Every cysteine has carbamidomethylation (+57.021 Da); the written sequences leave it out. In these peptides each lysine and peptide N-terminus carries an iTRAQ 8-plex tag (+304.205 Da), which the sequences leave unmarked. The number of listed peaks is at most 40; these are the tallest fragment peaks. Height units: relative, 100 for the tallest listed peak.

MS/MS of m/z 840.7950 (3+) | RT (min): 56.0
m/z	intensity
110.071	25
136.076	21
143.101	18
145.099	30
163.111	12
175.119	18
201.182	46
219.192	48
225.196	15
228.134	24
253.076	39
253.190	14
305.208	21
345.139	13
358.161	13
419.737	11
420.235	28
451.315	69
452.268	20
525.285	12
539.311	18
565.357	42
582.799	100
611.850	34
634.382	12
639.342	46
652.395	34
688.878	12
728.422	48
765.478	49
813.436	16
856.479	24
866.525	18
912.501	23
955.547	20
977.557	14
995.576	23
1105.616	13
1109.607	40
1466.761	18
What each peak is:
y1 +K	451.315
y2 +N	565.357
y3 +Y	728.422
y4 +Q	856.479
y5 +V	955.547
b2 +FS	539.311
b3 +I	652.395
b4 +L	765.478
b5 +T	866.525
b6 +E	995.576
b7 +N	1109.607
b10 +LED	1466.761
y4-17^2	420.235
b3-18	634.382
b6-18	977.557
NL internal	228.134
TEN internal	345.139
LED internal	358.161
Imm-Y	136.076
First choice: FSILTENLEDVVQYNK [0.99]
Chemical formula: C100[13C]14H182N26[15N]2O35
Monoisotopic mass: 2519.3733 Da

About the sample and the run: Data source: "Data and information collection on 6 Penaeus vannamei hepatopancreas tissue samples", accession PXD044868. Species of origin: Penaeus vannamei. Experimental condition: material: hepatopancreas; treatment: white spot syndrome virus infection; time: 12 h post infection. Digestion of the proteins employed trypsin. The peptides were measured on Q Exactive HF.